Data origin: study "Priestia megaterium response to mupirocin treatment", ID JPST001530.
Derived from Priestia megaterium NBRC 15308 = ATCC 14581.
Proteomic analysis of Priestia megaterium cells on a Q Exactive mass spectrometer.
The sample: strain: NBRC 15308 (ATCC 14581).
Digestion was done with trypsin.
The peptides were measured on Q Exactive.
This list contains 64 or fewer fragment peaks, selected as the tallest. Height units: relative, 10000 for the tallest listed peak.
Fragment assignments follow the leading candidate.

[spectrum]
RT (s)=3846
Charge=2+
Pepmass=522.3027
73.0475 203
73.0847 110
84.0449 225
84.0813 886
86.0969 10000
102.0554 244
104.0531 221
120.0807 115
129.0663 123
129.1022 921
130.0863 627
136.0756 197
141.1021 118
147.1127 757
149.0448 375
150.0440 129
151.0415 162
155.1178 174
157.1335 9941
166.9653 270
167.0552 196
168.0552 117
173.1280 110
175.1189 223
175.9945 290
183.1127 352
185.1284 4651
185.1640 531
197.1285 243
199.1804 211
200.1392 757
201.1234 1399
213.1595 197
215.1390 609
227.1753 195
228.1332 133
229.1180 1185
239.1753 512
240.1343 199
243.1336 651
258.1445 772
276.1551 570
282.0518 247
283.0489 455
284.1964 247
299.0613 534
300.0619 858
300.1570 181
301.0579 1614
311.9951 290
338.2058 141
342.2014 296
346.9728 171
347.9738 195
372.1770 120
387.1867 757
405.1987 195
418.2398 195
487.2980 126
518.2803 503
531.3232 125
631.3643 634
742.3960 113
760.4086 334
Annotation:
147.11 → y1 +K
276.16 → y2 +E
405.20 → y3 +E
518.28 → y4 +L
631.36 → y5 +I
760.41 → y6 +E
185.13 → b2 +AL
284.20 → b3 +V
129.10 → y1-H2O
130.09 → y1-NH3
258.14 → y2-H2O
387.19 → y3-H2O
742.40 → y6-H2O
157.13 → a2
185.16 → int(LV-CO)
199.18 → int(IL-CO)
201.12 → int(VE-CO)
213.16 → int(LV)
215.14 → int(EI-CO)
227.18 → int(IL)
229.12 → int(VE)
243.13 → int(EI)
342.20 → int(LVE)
372.18 → int(LEE)
84.04 → Imm-E-H2O
84.08 → Imm-K-NH3
86.10 → Imm-L/I
102.06 → Imm-E
Proposed peptide: ALVEILEEK, possible, 50%; else ALVELLEEK, possible, 50%
Precursor neutral mass: 1042.591 Da